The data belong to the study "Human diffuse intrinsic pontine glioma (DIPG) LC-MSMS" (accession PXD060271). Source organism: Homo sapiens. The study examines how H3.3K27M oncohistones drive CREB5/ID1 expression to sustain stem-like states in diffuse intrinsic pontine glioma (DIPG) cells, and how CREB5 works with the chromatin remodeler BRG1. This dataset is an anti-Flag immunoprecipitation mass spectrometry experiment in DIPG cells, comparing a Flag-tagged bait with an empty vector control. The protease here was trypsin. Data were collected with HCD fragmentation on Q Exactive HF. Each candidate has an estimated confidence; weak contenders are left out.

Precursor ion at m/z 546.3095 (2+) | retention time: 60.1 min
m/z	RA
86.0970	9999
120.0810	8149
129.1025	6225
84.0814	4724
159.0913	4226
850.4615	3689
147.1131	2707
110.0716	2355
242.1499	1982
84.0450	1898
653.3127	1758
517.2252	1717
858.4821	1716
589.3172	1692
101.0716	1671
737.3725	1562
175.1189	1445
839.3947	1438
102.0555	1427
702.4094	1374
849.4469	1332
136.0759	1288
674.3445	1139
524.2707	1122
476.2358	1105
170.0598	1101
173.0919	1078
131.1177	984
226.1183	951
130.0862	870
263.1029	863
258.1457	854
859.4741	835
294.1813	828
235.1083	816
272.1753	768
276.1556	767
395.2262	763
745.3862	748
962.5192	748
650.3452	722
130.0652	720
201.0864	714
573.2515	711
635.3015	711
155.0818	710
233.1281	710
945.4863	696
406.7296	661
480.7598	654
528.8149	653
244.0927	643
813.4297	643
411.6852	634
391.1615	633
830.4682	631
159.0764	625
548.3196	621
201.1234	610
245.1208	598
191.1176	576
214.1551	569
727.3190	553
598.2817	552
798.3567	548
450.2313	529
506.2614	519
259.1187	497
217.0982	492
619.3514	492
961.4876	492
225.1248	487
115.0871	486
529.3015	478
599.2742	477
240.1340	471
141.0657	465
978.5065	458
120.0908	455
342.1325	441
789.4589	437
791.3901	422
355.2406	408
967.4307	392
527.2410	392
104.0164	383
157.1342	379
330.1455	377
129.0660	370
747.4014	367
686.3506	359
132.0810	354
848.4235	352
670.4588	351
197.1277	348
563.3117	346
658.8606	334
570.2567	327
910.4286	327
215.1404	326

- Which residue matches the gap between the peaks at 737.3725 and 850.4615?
  A residue mass of 113.0841, that of leucine or isoleucine (L/I), matches the observed gap of 113.0890.

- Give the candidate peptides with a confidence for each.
  * IQLSSITSSR | firm

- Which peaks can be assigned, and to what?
  86.10 (Imm-L/I) | 850.46 (y8) | 242.15 (b2) | 84.05 (Imm-Q-NH3) | 101.07 (Imm-Q) | 737.37 (y7) | 175.12 (y1) | 650.35 (y6) | 480.76 (y9-H2O++) | 813.43 (b8-NH3) | 830.47 (b8) | 245.12 (y2-NH3) | 214.16 (a2) | 450.23 (y4) | 961.49 (y9-NH3) | 225.12 (b2-NH3) | 529.30 (b5) | 978.51 (y9) | 355.24 (b3) | 563.31 (y5)

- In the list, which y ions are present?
  y1, y4, y5, y6, y7, y8 and y9.